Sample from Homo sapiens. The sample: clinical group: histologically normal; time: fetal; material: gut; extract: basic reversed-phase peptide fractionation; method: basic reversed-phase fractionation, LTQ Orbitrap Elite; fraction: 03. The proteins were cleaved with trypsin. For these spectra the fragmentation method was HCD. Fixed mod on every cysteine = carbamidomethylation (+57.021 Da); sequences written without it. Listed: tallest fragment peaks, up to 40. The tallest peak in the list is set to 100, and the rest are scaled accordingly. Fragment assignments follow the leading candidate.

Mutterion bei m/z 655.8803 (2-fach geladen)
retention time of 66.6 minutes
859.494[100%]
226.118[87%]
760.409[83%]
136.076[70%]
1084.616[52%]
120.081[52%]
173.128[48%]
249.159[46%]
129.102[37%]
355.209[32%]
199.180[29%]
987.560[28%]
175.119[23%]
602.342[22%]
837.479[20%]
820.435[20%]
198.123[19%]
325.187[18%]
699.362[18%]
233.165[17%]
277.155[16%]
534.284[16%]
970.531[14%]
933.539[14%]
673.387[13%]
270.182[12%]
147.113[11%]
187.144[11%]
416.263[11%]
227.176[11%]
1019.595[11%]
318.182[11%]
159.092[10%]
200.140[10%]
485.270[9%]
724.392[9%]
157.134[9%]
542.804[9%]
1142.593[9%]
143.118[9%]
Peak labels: 175.119 y1 +R | 416.263 y4 +AGL | 602.342 y5 +W | 673.387 y6 +A | 760.409 y7 +S | 859.494 y8 +V | 542.804 y10²⁺ +PQ | 227.176 b2 +LL | 485.270 y9-H2O²⁺ | 534.284 y10-NH3²⁺ | 199.180 a2 | 325.187 int PQV | 159.092 Imm-W
Sequence: LLPQVSAWAGLR
How sure: confident
Modified residues: none
Molecular formula: C61H99N17O15
Calculated monoisotopic mass: 1309.7507 Da
Share of listed intensity explained: 34%
Source protein: Mucosal addressin cell adhesion molecule 1 (MADCAM1, Q13477)
Protein's organism: Homo sapiens
Precursor neutral mass: 1309.746 Da